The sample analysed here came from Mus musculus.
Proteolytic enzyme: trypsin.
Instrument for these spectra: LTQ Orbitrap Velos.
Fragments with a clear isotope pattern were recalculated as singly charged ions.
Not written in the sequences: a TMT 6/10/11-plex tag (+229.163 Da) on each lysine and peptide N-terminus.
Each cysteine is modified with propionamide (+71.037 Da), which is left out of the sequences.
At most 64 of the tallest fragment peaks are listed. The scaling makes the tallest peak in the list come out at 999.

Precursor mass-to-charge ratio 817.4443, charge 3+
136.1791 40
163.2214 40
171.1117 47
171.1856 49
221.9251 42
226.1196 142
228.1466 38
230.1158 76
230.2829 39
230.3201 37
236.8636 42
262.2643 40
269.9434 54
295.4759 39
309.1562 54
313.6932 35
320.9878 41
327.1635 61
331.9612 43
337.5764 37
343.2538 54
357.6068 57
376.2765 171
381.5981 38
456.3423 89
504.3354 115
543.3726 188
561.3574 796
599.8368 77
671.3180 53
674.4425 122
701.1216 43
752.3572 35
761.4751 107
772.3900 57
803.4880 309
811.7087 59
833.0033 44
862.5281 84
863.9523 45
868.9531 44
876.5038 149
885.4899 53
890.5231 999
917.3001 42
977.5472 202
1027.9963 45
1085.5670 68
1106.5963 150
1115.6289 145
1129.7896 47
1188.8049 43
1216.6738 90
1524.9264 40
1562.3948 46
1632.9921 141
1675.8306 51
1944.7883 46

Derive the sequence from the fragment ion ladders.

A precursor at m/z 817.4443 with charge 3+ means a neutral mass of 2449.311 Da.

In the y series, reading runs from the C-terminus and begins at water plus a proton (19.018):
y1 376.2765: +357.2587 = K(+229.16)
y2 504.3354: +128.0589 = Q
y3 561.3574: +57.0220 = G
y4 674.4425: +113.0851 = L/I
y5 761.4751: +87.0326 = S
y6 876.5038: +115.0287 = D
y7 977.5472: +101.0434 = T
y8 1106.5963: +129.0491 = E
Step from the last y ion to MH+: 1343.72 = residues left unassigned

b ions in order from the N-terminus, measured from a proton (1.007):
b1 343.2538: +342.2465 = L/I with the terminal +229.16
b2 456.3423: +113.0885 = L/I
b3 543.3726: +87.0303 = S
b5 803.4880: +260.1154 = possibly L/I + M(+15.99), or P + Y
b6 890.5231: +87.0351 = S
b8 1115.6289: +225.1058 = possibly P + Q
b9 1216.6738: +101.0449 = T

Joining the ladders at b 1216.6738 and y 1106.5963: 128.06 = Q

These steps get as far as LLS[gap 260.1154]S[gap 225.1058]TQETDSLGQK, leaving the gaps open. Mass does not tell L from I, so L stands for either.

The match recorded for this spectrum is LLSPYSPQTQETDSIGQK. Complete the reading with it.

260.1154 = PY (calculated 260.116)
225.1058 = PQ (calculated 225.111)
The whole peptide comes to 2449.311 Da, against 2449.311 measured.

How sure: high, 99%
Annotated peaks: 171.1117 int. IG | 226.1196 int. PQ | 230.1158 int. QT | 343.2538 b1 | 376.2765 y1 | 456.3423 b2 | 504.3354 y2 | 543.3726 b3 | 561.3574 y3 | 674.4425 y4 | 761.4751 y5 | 772.3900 y12-NH3^2+ | 803.4880 b5 | 862.5281 a6 | 876.5038 y6 | 890.5231 b6 | 977.5472 y7 | 1106.5963 y8 | 1115.6289 b8 | 1216.6738 b9